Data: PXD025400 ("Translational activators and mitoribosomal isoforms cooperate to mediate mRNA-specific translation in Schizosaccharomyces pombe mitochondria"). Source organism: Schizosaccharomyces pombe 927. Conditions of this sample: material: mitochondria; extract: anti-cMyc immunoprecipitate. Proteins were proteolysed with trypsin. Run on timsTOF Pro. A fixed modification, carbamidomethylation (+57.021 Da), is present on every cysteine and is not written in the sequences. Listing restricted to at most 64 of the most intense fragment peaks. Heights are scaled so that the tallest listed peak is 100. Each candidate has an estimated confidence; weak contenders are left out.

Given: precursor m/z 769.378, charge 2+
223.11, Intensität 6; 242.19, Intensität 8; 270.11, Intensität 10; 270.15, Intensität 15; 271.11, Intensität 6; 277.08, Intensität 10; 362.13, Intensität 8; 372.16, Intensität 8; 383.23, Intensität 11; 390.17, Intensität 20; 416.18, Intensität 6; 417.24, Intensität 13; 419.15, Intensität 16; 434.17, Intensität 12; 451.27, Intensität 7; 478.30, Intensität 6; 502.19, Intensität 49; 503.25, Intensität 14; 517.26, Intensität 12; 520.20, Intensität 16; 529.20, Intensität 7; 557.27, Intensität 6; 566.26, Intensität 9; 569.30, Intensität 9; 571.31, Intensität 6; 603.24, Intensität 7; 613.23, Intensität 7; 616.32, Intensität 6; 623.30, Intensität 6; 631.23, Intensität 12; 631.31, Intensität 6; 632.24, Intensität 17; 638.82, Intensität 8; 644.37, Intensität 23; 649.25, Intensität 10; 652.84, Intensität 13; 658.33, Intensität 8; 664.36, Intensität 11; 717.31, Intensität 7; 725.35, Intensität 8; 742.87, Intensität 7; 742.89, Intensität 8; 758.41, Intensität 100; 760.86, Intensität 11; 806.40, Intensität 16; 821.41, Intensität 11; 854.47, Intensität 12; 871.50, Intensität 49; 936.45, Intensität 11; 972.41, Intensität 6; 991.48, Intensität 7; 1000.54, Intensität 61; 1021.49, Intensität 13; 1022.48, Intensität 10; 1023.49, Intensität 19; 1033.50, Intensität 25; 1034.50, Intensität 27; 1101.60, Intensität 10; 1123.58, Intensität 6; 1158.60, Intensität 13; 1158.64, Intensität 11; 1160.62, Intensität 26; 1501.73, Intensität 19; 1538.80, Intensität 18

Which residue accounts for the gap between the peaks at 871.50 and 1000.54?
Gap of 129.04 observed, consistent with residue mass 129.04 for glutamate (E).

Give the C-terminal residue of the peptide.
R (arginine).

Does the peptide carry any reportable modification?
None to report.

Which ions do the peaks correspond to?
362.13 b3-H2O, 417.24 y3, 419.15 b4-H2O, 520.20 b5-H2O, 644.37 y5, 649.25 b6-H2O, 758.41 y6, 760.86 parent-NH3 2+, 854.47 y7-NH3, 871.50 y7, 1000.54 y8, 1101.60 y9, 1158.60 y10

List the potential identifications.
#1 ESYGTEINNLLER - 0.99
Likely also present: EM(ox)LLPDGTPDYLR [z=2] - 390.17 b3, 503.25 b4, 821.41 y7, 1033.50 y9